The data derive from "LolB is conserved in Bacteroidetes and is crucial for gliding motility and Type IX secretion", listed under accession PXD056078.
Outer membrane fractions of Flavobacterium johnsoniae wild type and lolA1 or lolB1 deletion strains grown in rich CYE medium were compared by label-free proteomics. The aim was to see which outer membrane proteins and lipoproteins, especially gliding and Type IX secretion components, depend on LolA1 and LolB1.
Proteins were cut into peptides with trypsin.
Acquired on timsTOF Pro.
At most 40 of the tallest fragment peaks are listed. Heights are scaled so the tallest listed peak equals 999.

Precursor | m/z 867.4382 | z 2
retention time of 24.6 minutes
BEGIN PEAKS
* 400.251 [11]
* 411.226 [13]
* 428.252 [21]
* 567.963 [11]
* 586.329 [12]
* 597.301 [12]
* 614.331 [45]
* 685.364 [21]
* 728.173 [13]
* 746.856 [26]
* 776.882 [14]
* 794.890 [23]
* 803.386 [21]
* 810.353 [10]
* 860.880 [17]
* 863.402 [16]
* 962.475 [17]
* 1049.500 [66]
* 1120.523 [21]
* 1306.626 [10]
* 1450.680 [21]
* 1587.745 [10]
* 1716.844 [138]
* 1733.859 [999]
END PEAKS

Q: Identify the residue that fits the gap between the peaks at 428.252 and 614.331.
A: The peaks are 186.079 apart, matching tryptophan (W) with residue mass 186.079.

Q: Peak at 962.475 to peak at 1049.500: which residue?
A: The gap comes to 87.025. The residue that fits is serine (S), residue mass 87.032.

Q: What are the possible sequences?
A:
#1 KIDAWASVSTNYNHK, high

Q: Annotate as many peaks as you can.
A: 863.402 = y(7), 962.475 = y(8), 1049.500 = y(9), 1120.523 = y(10), 1306.626 = y(11), 746.856 = y(13)++, 803.386 = y(14)++, 428.252 = b(4), 614.331 = b(5), 685.364 = b(6), 1450.680 = b(13), 1587.745 = b(14), 411.226 = b(4)-NH3, 597.301 = b(5)-NH3, 1733.859 = p